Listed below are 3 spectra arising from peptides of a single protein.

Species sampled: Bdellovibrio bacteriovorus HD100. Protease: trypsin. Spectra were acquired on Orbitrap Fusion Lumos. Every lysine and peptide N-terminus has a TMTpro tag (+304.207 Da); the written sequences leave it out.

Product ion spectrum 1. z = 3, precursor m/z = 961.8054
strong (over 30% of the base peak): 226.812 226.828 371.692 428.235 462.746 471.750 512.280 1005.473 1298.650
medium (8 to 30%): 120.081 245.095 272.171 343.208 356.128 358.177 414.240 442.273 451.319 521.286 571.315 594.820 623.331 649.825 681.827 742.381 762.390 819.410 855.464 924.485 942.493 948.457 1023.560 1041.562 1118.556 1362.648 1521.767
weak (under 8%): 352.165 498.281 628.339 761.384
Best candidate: HEGNISVFGFEPM[Oxidation]LGEGGYQAAPR
Confidence: 99%
Interpreted peaks: F immonium = 120.081, internal PM[Oxidation] = 245.095, y2 = 272.171, y3 = 343.208, internal FGF = 352.165, internal PM[Oxidation]L = 358.177, b4(2+) = 371.692, b5(2+) = 428.235, b1 = 442.273, b6-H2O(2+) = 462.746, b6(2+) = 471.750, b7-H2O(2+) = 512.280, b7(2+) = 521.286, b2 = 571.315, b8(2+) = 594.820, b9(2+) = 623.331, b3 = 628.339, y13-CH4SO(2+) = 649.825, y13(2+) = 681.827, b4 = 742.381, b11(2+) = 761.384, y7 = 762.390, y8 = 819.410, b5 = 855.464, b6-H2O = 924.485, b6 = 942.493, y9 = 948.457, y10 = 1005.473, b7-H2O = 1023.560, b7 = 1041.562, y11 = 1118.556, y13-CH4SO = 1298.650, y13 = 1362.648, b11 = 1521.767

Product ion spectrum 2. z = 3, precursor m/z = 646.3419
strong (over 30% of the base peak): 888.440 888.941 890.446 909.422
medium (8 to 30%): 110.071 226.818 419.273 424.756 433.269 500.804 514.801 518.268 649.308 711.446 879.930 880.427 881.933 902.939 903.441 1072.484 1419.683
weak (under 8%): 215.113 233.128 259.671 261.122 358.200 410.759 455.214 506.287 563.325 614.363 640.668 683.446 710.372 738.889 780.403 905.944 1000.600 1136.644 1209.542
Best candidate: GRPLHYPYMGTGAGR
Confidence: 99%
Interpreted peaks: H immonium = 110.071, y2-NH3 = 215.113, internal YP-CO = 233.128, b2(2+) = 259.671, internal YP = 261.122, b5-NH3(2+) = 424.756, b5(2+) = 433.269, y9(2+) = 455.214, b6-NH3(2+) = 506.287, b6(2+) = 514.801, y6 = 518.268, b7(2+) = 563.325, precursor-NH3(3+) = 640.668, y7 = 649.308, b9(2+) = 710.372, b4-NH3 = 711.446, b10(2+) = 738.889, b11-H2O(2+) = 780.403, y9 = 909.422, y10 = 1072.484, y11 = 1209.542, y13 = 1419.683

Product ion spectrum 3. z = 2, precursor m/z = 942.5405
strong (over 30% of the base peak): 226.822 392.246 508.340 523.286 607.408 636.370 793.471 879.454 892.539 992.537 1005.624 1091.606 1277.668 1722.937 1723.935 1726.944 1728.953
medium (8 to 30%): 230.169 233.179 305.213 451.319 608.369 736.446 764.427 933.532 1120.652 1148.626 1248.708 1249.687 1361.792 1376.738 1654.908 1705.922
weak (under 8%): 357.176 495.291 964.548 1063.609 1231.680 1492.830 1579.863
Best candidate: SMIQDLVGEVGK
Confidence: 99%
Interpreted peaks: whole tag = 305.213, internal IQD = 357.176, b1 = 392.246, y1 = 451.319, a2 = 495.291, y2 = 508.340, b2 = 523.286, y3 = 607.408, a3 = 608.369, b3 = 636.370, y4 = 736.446, b4 = 764.427, y5 = 793.471, b5 = 879.454, y6 = 892.539, precursor-H2O(2+) = 933.532, a6 = 964.548, b6 = 992.537, y7 = 1005.624, a7 = 1063.609, b7 = 1091.606, y8 = 1120.652, b8 = 1148.626, y9-NH3 = 1231.680, y9 = 1248.708, b9 = 1277.668, y10 = 1361.792, b10 = 1376.738, y11 = 1492.830

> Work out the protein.
Acetylornithine/succinyldiaminopimelate aminotransferase (argD, Q6MRF9).

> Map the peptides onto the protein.
SMIQDLVGEVGK (17-28), GRPLHYPYMGTGAGR (59-73), HEGNISVFGFEPMLGEGGYQAAPR (236-259).

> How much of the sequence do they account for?
covered=51; length=458 residues; coverage=11%